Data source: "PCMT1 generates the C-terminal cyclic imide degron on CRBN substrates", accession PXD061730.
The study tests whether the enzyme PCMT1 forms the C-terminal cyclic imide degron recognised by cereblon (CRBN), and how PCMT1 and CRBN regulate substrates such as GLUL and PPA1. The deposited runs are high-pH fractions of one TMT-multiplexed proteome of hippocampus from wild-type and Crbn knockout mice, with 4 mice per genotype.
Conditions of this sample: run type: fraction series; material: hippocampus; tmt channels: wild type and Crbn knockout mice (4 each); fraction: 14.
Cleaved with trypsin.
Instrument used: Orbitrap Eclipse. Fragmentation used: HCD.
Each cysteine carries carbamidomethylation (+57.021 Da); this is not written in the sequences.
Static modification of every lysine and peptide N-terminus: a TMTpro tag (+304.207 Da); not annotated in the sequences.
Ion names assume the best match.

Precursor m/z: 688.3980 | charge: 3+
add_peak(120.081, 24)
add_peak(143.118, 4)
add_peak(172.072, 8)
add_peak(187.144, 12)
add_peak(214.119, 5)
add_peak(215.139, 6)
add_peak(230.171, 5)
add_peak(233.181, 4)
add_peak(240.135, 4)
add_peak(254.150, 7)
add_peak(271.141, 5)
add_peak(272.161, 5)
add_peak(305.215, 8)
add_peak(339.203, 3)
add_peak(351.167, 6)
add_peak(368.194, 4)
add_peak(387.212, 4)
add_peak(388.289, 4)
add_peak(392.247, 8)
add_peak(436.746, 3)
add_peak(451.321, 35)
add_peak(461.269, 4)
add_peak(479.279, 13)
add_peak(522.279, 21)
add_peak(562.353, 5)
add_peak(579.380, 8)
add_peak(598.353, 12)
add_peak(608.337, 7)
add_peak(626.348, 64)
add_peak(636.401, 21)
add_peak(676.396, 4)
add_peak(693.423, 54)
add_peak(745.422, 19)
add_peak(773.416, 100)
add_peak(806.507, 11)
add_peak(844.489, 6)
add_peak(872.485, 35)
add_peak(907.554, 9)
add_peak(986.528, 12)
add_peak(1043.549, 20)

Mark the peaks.
451.321 y1 +K, 579.380 y2 +Q, 636.401 y3 +G, 693.423 y4 +G, 806.507 y5 +L, 907.554 y6 +T, 392.247 b1 +S, 479.279 b2 +S, 626.348 b3 +F, 773.416 b4 +F, 872.485 b5 +V, 986.528 b6 +N, 1043.549 b7 +G, 562.353 y2-NH3, 676.396 y4-NH3, 461.269 b2-H2O, 608.337 b3-H2O, 598.353 a3, 745.422 a4, 844.489 a5, 172.072 int NG, 187.144 int LT-CO, 214.119 int VN, 215.139 int LT, 254.150 int GLT-H2O, 271.141 int VNG, 272.161 int GLT, 120.081 immonium F, 305.215 whole tag

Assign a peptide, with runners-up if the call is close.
{"SSFFVNGLTLGGQK": "very strong"}